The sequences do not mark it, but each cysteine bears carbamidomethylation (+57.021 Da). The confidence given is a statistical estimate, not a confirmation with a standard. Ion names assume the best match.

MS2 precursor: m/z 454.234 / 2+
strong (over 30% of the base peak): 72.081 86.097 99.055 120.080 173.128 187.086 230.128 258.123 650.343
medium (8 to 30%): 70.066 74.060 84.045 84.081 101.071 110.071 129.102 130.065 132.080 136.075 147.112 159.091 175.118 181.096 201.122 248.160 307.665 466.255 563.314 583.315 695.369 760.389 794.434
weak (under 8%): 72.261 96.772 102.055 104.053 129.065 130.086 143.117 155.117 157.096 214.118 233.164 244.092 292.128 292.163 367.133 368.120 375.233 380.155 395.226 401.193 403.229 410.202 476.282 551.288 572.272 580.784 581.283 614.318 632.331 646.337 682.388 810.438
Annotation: y1 +R = 175.118, y3 +LS = 375.233, y4 +T = 476.282, y5 +S = 563.314, y6 +S = 650.343, b2 +AW = 258.123, y6-H2O = 632.331, y7-NH3^2+ = 410.202, a2 = 230.128, immonium T = 74.060, immonium L/I = 86.097, immonium W = 159.091
Plausible peptides:
#1 AWSSTLSR: 99%
Modifications: none
Chemical formula: C39H62N12O13
Calculated mass: 906.4559 Da
Bond coverage: 5 of 7
Observed mass: 906.453 Da

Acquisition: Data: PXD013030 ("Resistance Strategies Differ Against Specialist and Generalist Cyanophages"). The sample was digested using trypsin. Spectra from Q Exactive, fragmentation method HCD.